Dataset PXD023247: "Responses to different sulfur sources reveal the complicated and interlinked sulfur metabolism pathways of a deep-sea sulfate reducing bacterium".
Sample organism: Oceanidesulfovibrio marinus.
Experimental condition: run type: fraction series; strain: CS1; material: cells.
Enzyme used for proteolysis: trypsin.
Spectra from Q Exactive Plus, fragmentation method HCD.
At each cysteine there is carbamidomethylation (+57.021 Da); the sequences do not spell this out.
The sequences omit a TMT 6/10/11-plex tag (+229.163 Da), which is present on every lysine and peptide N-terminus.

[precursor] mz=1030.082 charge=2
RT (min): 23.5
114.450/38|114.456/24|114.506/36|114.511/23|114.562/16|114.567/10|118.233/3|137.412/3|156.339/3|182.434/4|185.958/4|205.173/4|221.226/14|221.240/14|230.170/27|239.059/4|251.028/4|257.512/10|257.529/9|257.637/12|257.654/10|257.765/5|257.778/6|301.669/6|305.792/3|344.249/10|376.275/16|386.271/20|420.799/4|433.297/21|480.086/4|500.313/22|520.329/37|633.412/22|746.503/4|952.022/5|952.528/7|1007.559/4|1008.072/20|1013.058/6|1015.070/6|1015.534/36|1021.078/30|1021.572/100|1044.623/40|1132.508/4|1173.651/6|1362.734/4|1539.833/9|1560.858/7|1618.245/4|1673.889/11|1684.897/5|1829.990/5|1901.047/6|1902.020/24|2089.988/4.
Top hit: RNPTSTEPNSIISGK
Confidence in the match: 99%
Chemical formula: C82[13C]8H153N23[15N]2O29
Theoretical neutral mass: 2058.1475 Da
Matched intensity: 50%
Order not shown by the fragments: P3-E7, P8-S10
Marked peaks: 376.275 [y1]; 433.297 [y2]; 520.329 [y3]; 633.412 [y4]; 746.503 [y5]; 1044.623 [y8]; 1673.889 [y14]; 386.271 [b1]; 500.313 [b2]; 1015.534 [b7]; 1539.833 [b12]; 1021.078 [parent-H2O²⁺]; 1021.572 [parent-NH3²⁺]; 230.170 [intact tag]